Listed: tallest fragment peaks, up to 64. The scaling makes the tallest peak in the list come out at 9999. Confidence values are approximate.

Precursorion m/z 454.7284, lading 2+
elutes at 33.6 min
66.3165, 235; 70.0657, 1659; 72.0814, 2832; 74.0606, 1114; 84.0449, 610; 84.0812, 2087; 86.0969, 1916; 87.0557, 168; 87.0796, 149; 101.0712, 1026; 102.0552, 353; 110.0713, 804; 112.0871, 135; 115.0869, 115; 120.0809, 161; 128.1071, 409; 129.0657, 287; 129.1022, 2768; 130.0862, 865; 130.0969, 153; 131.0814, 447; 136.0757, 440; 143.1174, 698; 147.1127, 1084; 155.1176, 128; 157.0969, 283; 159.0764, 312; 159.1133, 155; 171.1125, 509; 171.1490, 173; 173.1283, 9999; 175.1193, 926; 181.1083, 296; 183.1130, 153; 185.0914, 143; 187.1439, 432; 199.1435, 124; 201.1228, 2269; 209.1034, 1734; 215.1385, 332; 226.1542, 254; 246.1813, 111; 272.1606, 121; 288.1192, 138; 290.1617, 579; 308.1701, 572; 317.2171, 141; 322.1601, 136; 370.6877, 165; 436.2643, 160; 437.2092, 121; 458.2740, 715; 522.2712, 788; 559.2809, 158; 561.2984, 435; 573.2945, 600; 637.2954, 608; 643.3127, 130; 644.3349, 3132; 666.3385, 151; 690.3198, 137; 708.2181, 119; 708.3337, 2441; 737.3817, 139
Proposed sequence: TVADTVM(ox)R (99%)
Modifications: oxidation on M7
Elemental formula: C36H65N11O14S
Calculated mass: 907.4433 Da
Precursor mass error: -1.2 ppm
Explained intensity: 53%
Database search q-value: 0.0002
Fragment ions: 173.1283 a2 | 644.3349 y6-CH4SO | 72.0814 immonium V | 708.3337 y6 | 201.1228 b2 | 74.0606 a1 | 175.1193 y1 | 522.2712 y4 | 458.2740 y4-CH4SO | 143.1174 VA-CO internal | 637.2954 y5 | 171.1125 VA internal | 183.1130 b2-H2O | 288.1192 ADT internal | 690.3198 y6-H2O | 112.0871 immonium R-NH3 | 272.1606 b3

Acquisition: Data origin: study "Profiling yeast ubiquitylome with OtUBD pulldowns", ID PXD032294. Species sampled: Saccharomyces cerevisiae. Experimental condition: material: whole cell lysate, affinity pulldown eluate; medium: YPD; time: mid-exponential phase. The peptides result from digestion with trypsin. The spectra were recorded on Q Exactive.